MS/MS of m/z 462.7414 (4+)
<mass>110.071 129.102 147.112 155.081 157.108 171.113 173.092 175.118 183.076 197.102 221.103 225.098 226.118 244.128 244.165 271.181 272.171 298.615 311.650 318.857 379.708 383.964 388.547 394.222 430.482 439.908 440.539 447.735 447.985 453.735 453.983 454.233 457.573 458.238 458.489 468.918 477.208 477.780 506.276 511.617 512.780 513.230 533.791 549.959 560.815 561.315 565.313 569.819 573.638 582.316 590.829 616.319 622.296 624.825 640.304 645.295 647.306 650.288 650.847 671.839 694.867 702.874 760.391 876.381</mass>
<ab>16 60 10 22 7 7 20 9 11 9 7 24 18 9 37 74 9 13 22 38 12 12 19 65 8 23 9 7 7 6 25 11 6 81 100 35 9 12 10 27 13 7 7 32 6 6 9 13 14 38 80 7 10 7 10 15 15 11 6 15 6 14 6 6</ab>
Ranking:
  EADKSHPEQRELRPR | 99%
Calculated monoisotopic mass: 1846.9398 Da
Error: -1.8 ppm
Backbone bonds with an ion: 10 of 14
Organism: Homo sapiens
Measured neutral mass: 1846.936 Da
Peaks accounted for: imm. H 110.07, y(1)-H2O 157.11, a(2) 173.09, y(1) 175.12, b(2)-H2O 183.08, internal SH-CO 197.10, internal SH 225.10, internal DK 244.13, y(4)++ 271.18, y(2) 272.17, y(7)+++ 318.86, y(12)++++ 383.96, y(9)+++ 394.22, y(14)++++ 430.48, y(10)+++ 439.91, prec-H2O++++ 458.24, prec-NH3++++ 458.49, y(11)+++ 468.92, y(7)++ 477.78, y(12)+++ 511.62, b(5)-H2O 513.23, y(8)-NH3++ 533.79, y(13)+++ 549.96, y(14)+++ 573.64, y(9)-NH3++ 582.32, y(9)++ 590.83, internal PEQRE 640.30, b(11)-H2O++ 645.30, b(6)-H2O 650.29, y(10)-NH3++ 650.85, y(11)++ 702.87, b(8)-H2O 876.38

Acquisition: In terms of species, the sample is from Homo sapiens. The sample: clinical group: histologically normal; time: adult; material: frontal cortex; extract: basic reversed-phase peptide fractionation; method: basic reversed-phase fractionation, LTQ Orbitrap Elite; fraction: 04. Protein digestion was performed with trypsin. Fragmentation method: HCD.